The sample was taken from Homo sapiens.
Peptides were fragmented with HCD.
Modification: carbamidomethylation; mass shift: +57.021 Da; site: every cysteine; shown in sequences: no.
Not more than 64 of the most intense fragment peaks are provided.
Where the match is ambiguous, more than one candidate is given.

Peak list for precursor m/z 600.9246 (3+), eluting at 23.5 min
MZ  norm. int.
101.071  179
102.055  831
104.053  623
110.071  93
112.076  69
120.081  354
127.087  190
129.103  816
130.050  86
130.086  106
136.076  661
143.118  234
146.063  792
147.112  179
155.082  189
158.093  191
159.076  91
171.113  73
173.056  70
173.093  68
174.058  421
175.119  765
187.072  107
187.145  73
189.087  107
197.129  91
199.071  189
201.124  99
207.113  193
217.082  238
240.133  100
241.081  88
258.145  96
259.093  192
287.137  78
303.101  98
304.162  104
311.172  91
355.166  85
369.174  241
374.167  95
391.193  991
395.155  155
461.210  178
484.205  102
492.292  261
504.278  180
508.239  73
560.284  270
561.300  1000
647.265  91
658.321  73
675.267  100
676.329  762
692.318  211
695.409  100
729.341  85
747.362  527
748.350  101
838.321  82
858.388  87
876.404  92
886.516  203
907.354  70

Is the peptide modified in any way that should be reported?
Yes, the following: acetylation on the N-terminus.

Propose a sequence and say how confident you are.
(ac)-MEEKDYSEADGLSER
Conf.: firm, 99%

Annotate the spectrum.
y1 = 175.119, y2 = 304.162, y3 = 391.193, y4 = 504.278, y5 = 561.300, y6 = 676.329, y7 = 747.362, y8 = 876.404, b1 = 174.058, b2 = 303.101, b5 = 675.267, b6 = 838.321, y1-NH3 = 158.093, y2-NH3 = 287.137, y3-NH3 = 374.167, y6-H2O = 658.321, y8-H2O = 858.388, b7-H2O = 907.354, a1 = 146.063, int(GL-CO) = 143.118, int(AD-CO) = 159.076, int(GL) = 171.113, int(DG) = 173.056, int(AD) = 187.072, int(SE-CO) = 189.087, int(SE-H2O) = 199.071, int(LS) = 201.124, int(SE) = 217.082, int(EK-H2O) = 240.133, int(EE-H2O) = 241.081, int(EK) = 258.145, int(EE) = 259.093, imm(E) = 102.055, imm(M) = 104.053, imm(Y) = 136.076

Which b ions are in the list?
b1, b2, b5 and b6.

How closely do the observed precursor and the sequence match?
Since the calculated m/z is 600.9246, the error works out to 0.0 ppm.